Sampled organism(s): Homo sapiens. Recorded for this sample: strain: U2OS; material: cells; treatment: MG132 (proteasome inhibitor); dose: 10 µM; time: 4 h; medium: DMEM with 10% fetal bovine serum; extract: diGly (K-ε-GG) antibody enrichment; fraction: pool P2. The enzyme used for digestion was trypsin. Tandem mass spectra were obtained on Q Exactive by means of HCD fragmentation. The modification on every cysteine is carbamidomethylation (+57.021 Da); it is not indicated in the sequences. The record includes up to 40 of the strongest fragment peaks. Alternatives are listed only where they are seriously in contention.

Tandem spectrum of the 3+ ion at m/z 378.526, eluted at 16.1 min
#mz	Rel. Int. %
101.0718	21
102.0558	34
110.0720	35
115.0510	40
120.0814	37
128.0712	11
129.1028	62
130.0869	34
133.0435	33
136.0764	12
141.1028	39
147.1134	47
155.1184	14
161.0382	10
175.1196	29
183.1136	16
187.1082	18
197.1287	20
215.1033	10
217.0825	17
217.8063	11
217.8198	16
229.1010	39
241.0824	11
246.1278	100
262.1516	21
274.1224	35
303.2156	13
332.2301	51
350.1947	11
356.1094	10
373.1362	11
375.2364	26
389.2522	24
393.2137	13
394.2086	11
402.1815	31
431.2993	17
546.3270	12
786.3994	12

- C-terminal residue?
  K, lysine.

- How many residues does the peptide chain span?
  It has 8 residues.

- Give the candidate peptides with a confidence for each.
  {"CLQEDVK[+114.0429]K": 0.99}

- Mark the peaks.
  246.1278 → a2
129.1028 → y1-H2O
147.1134 → y1
274.1224 → b2
102.0558 → immonium E
130.0869 → y1-NH3
133.0435 → a1
402.1815 → b3
389.2522 → y2
101.0718 → immonium Q
373.1362 → QED internal

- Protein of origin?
  HAUS augmin-like complex subunit 1 (HAUS1, Q96CS2), residues 156 to 163.